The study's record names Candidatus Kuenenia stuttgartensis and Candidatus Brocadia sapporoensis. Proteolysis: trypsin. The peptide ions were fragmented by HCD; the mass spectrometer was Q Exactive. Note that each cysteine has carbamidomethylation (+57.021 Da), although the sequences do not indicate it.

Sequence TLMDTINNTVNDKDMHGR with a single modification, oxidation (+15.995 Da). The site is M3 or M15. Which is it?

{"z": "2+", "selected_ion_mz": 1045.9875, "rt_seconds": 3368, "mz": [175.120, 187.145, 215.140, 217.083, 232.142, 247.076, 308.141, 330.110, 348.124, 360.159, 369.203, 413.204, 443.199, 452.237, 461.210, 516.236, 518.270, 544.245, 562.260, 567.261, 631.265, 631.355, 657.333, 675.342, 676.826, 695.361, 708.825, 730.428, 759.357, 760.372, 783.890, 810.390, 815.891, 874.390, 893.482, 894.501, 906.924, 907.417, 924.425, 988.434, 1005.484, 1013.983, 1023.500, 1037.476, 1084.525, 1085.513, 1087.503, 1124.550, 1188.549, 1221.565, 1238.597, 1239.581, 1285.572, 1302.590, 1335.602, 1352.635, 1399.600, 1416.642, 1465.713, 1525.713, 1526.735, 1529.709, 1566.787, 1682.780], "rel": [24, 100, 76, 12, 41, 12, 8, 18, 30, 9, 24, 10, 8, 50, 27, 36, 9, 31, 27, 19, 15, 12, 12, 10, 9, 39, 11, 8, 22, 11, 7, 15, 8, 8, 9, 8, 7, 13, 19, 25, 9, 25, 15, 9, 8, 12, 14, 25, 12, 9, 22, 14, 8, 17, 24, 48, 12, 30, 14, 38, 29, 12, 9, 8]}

A fit to y4 at 516.236, y9++ at 544.245 and y12 at 1416.642 is obtained with M15 and not with M3. The site is M15, and the peptide is written TLMDTINNTVNDKDM[+15.9949]HGR.

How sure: 0.99
Identified fragments: 187.15 -> a2, 215.14 -> b2, 452.24 -> y4-CH4SO, 1352.64 -> y12-CH4SO, 232.14 -> y2, 695.36 -> y6-CH4SO, 516.24 -> y4, 544.25 -> y9++, 348.12 -> internal-MDT, 1416.64 -> y12, 562.26 -> b5, 461.21 -> b4, 1124.55 -> y10-CH4SO, 988.43 -> y8, 369.20 -> y3, 175.12 -> y1, 1238.60 -> y11-CH4SO, 759.36 -> y6, 1302.59 -> y11, 1023.50 -> y9-CH4SO, 810.39 -> y7-CH4SO, 631.27 -> y5, 1087.50 -> y9, 217.08 -> internal-DT, 1399.60 -> y12-NH3, 1188.55 -> y10, 1529.71 -> y13, 247.08 -> internal-MD, 657.33 -> b6-H2O, 708.83 -> y12++, 675.34 -> b6, 360.16 -> internal-LMD, 676.83 -> y12-CH4SO++, 1037.48 -> precursor-NH3++, 443.20 -> b4-H2O, 815.89 -> y14++, 1285.57 -> y11-NH3, 874.39 -> y7, 783.89 -> y14-CH4SO++